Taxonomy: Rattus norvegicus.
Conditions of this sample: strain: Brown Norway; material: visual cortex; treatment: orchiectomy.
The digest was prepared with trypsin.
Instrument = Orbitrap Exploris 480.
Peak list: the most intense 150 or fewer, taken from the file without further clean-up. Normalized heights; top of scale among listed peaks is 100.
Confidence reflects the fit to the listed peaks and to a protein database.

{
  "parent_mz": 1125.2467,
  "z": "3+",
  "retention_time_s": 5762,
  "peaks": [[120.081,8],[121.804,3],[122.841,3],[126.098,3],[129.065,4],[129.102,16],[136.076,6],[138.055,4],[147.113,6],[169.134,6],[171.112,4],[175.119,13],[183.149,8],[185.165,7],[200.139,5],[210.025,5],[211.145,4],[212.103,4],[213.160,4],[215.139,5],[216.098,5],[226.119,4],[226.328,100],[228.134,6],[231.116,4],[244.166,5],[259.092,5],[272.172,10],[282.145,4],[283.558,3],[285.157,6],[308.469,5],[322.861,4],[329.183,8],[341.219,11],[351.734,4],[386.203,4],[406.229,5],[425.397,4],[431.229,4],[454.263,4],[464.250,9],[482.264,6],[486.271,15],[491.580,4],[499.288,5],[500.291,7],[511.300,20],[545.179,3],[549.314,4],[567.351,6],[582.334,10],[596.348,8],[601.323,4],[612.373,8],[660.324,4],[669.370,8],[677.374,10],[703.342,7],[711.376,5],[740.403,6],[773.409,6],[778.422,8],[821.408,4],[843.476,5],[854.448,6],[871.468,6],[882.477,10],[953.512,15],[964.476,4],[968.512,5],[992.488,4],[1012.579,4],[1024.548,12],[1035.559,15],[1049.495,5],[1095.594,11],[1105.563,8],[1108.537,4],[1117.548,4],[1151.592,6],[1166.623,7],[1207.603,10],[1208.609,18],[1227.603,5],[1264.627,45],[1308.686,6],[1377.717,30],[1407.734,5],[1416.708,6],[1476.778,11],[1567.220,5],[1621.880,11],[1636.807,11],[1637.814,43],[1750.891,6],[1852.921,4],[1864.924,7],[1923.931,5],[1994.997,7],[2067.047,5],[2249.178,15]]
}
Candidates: {"FAAPVPGAQQPSASASTAAAAAAAAAAAAAAAASAPAAPR": "90%"}
Calculated mass: 3372.7175 Da; Precursor error: +0.2 ppm; Matched intensity: 22%; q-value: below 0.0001; From protein: RING-type E3 ubiquitin transferase (Znrf2, A0ABK0LSC4); Position in protein: 40-79; Protein's organism: Rattus norvegicus
Annotation:
- 120.081: imm. F
- 175.119: y1
- 226.119: PGA internal
- 272.172: y2
- 285.157: AAAA internal
- 406.229: y9(2+)
- 486.271: b5
- 511.300: y5
- 582.334: y6
- 669.370: y7
- 711.376: b8
- 740.403: y8
- 882.477: y10
- 953.512: y11
- 1024.548: y12
- 1095.594: y13
- 1151.592: b12
- 1166.623: y14
- 1308.686: y16
- 1852.921: b21
- 1923.931: b22
- 1994.997: b23
Likely co-fragmented peptide: LGITNLC[Carbamidomethyl]VIGGDGSLTGANLFR, 2+, precursor 1124.59. Ions: b2 171.112, b5 499.288, y4 549.314, b6 612.373, y6 677.374, y7 778.422, b8 871.468, y10 1035.559, y12 1207.603, y13 1264.627, y14 1377.717, y15 1476.778, y16 1636.807